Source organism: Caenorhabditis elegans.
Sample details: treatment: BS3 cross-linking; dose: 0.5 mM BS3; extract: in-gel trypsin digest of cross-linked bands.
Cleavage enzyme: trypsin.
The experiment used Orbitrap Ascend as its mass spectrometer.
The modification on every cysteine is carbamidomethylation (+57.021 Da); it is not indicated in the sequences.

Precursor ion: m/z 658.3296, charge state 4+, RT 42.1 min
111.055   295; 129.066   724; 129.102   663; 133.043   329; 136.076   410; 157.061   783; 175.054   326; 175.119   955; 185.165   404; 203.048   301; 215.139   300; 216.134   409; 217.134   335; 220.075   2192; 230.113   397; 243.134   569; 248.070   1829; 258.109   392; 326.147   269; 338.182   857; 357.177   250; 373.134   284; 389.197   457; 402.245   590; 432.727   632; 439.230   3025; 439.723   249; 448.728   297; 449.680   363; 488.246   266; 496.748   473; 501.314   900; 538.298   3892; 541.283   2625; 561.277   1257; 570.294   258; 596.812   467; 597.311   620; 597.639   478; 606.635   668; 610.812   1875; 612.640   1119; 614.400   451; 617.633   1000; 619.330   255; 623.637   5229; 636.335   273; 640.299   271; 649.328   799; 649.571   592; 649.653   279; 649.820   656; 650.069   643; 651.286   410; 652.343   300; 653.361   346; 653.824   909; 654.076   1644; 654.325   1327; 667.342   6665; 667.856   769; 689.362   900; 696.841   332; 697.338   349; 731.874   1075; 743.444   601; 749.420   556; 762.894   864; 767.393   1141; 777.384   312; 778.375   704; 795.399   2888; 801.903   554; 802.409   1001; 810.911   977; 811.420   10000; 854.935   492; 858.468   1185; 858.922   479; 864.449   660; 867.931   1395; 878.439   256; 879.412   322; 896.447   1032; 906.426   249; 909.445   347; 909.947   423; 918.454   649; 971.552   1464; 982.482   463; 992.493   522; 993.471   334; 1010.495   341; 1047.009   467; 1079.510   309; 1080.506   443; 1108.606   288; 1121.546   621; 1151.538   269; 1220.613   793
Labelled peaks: 136.076 is imm. Y; 175.119 is y1; 215.139 is int EL-CO; 216.134 is b2; 230.113 is int TQ; 243.134 is int EL; 258.109 is int QE; 338.182 is y2; 357.177 is int LDQ; 373.134 is int DQE; 389.197 is y6-H2O^2; 432.727 is b7^2; 439.230 is y3; 439.723 is y7-H2O^2; 448.728 is y7^2; 538.298 is y4; 561.277 is b9^2; 610.812 is b10^2; 612.640 is b16^3; 636.335 is b5; 640.299 is y11-H2O^2; 649.328 is y5-H2O; 653.824 is precursor-H2O^4; 654.076 is precursor-NH3^4; 654.325 is precursor-NH3^4+i; 667.342 is y5; 696.841 is y12-H2O^2; 697.338 is y12-NH3^2; 731.874 is b12^2; 749.420 is b6; 767.393 is b13^2; 777.384 is y6-H2O; 778.375 is y6-NH3; 795.399 is y6; 801.903 is b14-H2O^2; 802.409 is b14-H2O^2+i; 810.911 is b14^2; 858.922 is b15-H2O^2; 864.449 is b7; 867.931 is b15^2; 878.439 is y7-H2O; 896.447 is y7; 909.445 is b16-H2O^2; 909.947 is b16-NH3^2; 918.454 is b16^2; 982.482 is b17^2; 993.471 is y8-NH3; 1010.495 is y8; 1047.009 is b18^2; 1079.510 is y9-H2O; 1121.546 is b9; 1151.538 is y10-NH3; 1220.613 is b10
Plausible peptides:
1) SKKYELDQEVIEASNTQEVTYR 0.99
Elemental formula: C113H180N30O42
Theoretical neutral mass: 2629.2871 Da
Precursor error: +0.8 ppm
Share of listed intensity explained: 52%
Bond coverage: 16 of 21
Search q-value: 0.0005
Species: Caenorhabditis elegans
Measured neutral mass: 2629.289 Da